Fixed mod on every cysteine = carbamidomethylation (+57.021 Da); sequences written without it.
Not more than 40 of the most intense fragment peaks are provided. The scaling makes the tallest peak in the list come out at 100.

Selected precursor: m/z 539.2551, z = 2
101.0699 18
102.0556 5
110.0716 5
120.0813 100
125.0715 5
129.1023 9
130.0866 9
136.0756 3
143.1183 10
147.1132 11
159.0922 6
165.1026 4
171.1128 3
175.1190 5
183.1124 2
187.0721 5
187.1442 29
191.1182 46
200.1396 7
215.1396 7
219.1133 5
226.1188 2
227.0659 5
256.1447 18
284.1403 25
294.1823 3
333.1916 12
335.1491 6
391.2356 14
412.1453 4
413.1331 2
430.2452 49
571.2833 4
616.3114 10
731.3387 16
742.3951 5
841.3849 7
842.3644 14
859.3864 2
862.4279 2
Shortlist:
1) AFQDGEPWK, firm
Modified residues: none | Chemical formula: C50H68N12O15 | Calculated mass: 1076.4927 Da | Precursor mass error: +2.7 ppm | Explained intensity: 74% | Cleavages seen: 6 of 8 | Neutral mass: 1076.496 Da | Order not fixed by the main ion series: A1-F2, G5-E6
Fragment annotation:
- immonium Q, 101.0699
- immonium E, 102.0556
- immonium F, 120.0813
- y1-H2O, 129.1023
- y1-NH3, 130.0866
- y1, 147.1132
- immonium W, 159.0922
- int GE, 187.0721
- a2, 191.1182
- b2, 219.1133
- int PW-CO, 256.1447
- int PW, 284.1403
- y2, 333.1916
- y3, 430.2452
- y5, 616.3114
- y6, 731.3387
- y7-H2O, 841.3849
- y7-NH3, 842.3644

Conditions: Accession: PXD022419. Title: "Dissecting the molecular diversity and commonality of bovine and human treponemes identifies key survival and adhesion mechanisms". Experimental condition: organism: Treponema pedis; material: cell pellet. Digested with trypsin. MS instrument: Q Exactive.